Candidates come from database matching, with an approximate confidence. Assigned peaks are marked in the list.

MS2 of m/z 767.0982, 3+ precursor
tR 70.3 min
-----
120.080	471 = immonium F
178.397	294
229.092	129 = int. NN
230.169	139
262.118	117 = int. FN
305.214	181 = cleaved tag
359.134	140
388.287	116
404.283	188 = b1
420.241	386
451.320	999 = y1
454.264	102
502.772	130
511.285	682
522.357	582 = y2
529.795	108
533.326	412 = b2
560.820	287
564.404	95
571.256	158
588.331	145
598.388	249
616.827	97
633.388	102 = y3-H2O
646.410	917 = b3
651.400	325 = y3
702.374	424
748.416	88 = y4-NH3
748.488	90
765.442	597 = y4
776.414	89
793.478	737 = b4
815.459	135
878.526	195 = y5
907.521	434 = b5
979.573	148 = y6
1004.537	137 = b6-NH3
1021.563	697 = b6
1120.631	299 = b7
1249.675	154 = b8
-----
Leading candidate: [TMTpro]-VELFNNVEATLNEAK[TMTpro]
Certainty: near certain, 99%
Next best: -
Modifications: a TMTpro tag on the N-terminus and a TMTpro tag on K15 | Precursor error: +0.5 ppm | Intensity explained: 67% | Bond coverage: 14 of 14 | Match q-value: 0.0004 | From protein: Protein JLP2 (JLP2, P40206) | Residues: 142-156 | Protein's organism: Saccharomyces cerevisiae | Measured neutral mass: 2298.273 Da | Order taken from the database: none

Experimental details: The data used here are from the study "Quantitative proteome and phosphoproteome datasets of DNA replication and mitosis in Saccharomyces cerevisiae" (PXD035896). The specimen is from Saccharomyces cerevisiae. The study profiles proteome and phosphoproteome changes during S-phase progression and mitotic arrest in budding yeast. Triplicate cultures were synchronized in G1 with alpha factor and released into fresh medium (harvested at 30 and 40 min, early and late S-phase) or into nocodazole (harvested at 90 min, mitotic arrest). Samples were multiplexed with TMT isobaric tags. Recorded for this sample: strain: W303; material: cells; genotype: wild type; medium: YEPD (yeast extract, peptone, glucose); method: TMT isobaric labelling. The enzyme used for digestion was trypsin. Which fragmentation method? HCD.